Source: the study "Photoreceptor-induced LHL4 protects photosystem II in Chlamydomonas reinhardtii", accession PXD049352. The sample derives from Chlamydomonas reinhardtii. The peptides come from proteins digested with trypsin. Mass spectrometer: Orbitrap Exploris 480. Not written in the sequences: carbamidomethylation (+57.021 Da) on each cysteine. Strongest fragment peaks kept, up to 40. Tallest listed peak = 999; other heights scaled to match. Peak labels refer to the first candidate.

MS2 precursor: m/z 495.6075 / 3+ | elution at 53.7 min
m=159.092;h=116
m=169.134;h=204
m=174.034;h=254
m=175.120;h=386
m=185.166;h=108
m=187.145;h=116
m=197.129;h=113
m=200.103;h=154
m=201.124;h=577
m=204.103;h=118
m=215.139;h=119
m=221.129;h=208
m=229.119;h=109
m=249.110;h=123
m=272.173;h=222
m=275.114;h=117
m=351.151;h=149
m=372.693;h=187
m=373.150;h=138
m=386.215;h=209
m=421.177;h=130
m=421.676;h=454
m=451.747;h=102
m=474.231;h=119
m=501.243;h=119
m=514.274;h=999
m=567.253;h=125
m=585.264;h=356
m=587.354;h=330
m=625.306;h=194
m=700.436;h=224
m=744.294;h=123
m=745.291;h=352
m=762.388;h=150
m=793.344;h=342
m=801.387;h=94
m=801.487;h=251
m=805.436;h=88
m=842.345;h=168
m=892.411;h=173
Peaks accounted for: 200.103 = b2, 567.253 = b6-H2O, 585.264 = b6, 587.354 = y5, 700.436 = y6, 801.487 = y7
Likeliest peptide: QAADAQVTIAQLQK [fairly confident, 90%]
Molecular formula: C63H109N19O22; Theoretical neutral mass: 1483.7995 Da; Precursor error: +0.8 ppm; Bond coverage: 5 of 13; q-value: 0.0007; Source protein: Uncharacterized protein (CHLRE_17g707900v5, A8IR98); Position in protein: 127-140; Taxon: Chlamydomonas reinhardtii; Order not fixed by the main ion series: Q1-A2, A3-Q6, A10-K14